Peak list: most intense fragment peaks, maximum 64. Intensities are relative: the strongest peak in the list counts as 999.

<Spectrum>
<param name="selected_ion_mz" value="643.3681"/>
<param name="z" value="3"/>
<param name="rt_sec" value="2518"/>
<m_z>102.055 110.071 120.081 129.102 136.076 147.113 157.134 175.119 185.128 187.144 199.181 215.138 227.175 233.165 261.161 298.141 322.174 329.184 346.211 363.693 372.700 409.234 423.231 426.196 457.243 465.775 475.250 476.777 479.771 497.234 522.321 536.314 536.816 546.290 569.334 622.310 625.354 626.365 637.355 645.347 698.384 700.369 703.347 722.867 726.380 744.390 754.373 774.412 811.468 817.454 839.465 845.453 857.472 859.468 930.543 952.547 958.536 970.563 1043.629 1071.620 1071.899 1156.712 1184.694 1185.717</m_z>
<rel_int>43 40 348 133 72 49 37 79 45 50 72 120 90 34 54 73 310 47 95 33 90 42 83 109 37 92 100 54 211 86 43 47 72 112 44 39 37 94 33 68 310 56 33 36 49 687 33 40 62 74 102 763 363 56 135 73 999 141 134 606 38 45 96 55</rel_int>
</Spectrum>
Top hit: AIRDLEFLLLTPAEQAK
Est. probability: 99%
Chemical formula: C88H146N22O26
Calculated monoisotopic mass: 1927.0779 Da
Precursor error: +2.4 ppm
Matched intensity: 87%
Bond coverage: 12 of 16
From protein: Uncharacterized protein (Amuc_0495, B2UNW3)
Taxon: Akkermansia muciniphila
Measured neutral mass: 1927.082 Da
Annotation:
- y1, 147.113
- y3, 346.211
- y4, 475.250
- y5, 546.290
- y6^2+, 322.174
- y7, 744.390
- y7^2+, 372.700
- y8, 857.472
- y9, 970.563
- b2, 185.128
- b5, 569.334
- b6, 698.384
- b7, 845.453
- b7^2+, 423.231
- b8, 958.536
- b8^2+, 479.771
- b9, 1071.620
- b9^2+, 536.314
- b10, 1184.694
- y1-18, 129.102
- y3-17, 329.184
- y4-18, 457.243
- y7-18, 726.380
- y7-18^2+, 363.693
- y8-18, 839.465
- y9-18, 952.547
- y9-18^2+, 476.777
- a2, 157.134
- a7, 817.454
- a8, 930.543
- a9, 1043.629
- a10, 1156.712
- precursor-18^3+, 637.355
- LT-28 internal, 187.144
- LL-28 internal, 199.181
- LT internal, 215.138
- LL internal, 227.175
- FL-28 internal, 233.165
- FL internal, 261.161
- PAE internal, 298.141
- PAEQ internal, 426.196
- PAEQA internal, 497.234
- imm(E), 102.055
- imm(F), 120.081

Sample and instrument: The sample derives from Akkermansia muciniphila ATCC BAA-835. Cleavage enzyme: trypsin. Setup: Orbitrap Exploris 480, HCD.